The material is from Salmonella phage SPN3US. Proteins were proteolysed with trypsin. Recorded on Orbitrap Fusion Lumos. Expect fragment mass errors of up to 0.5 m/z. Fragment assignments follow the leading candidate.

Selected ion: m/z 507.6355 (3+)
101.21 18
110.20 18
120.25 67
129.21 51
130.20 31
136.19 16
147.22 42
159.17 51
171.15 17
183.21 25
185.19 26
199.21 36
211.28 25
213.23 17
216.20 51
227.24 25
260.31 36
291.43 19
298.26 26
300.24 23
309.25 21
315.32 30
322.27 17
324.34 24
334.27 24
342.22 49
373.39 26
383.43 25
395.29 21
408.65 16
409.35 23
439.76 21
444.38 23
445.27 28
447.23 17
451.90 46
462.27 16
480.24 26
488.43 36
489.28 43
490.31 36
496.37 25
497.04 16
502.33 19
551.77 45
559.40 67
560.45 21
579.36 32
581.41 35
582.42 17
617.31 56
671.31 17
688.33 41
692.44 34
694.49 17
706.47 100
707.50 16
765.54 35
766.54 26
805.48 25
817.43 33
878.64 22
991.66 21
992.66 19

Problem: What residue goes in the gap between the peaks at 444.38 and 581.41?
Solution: The residue matching the gap of 137.03 is histidine (H), residue mass 137.06.

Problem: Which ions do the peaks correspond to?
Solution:
110.20: imm(H)
129.21: y1-H2O
147.22: y1
159.17: imm(W)
216.20: b2
260.31: y2
291.43: y5^2
373.39: y3
383.43: y7^2
439.76: y8^2
444.38: y4
496.37: y9^2
581.41: y5
582.42: y5 iso1
688.33: b12^2
694.49: y6
765.54: y7
878.64: y8
991.66: y9

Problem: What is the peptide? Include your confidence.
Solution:
1. TNWQLLAIHALLK [confident, 99%]

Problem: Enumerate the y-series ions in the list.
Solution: y1, y2, y3, y4, y5, y6, y7, y8 and y9.

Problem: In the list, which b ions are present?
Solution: b2 and b12.

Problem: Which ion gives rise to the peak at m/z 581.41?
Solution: What appears at m/z 581.41 is y5, namely the last 5 residues (HALLK), charge 1+.

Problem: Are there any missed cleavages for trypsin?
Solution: Zero missed sites.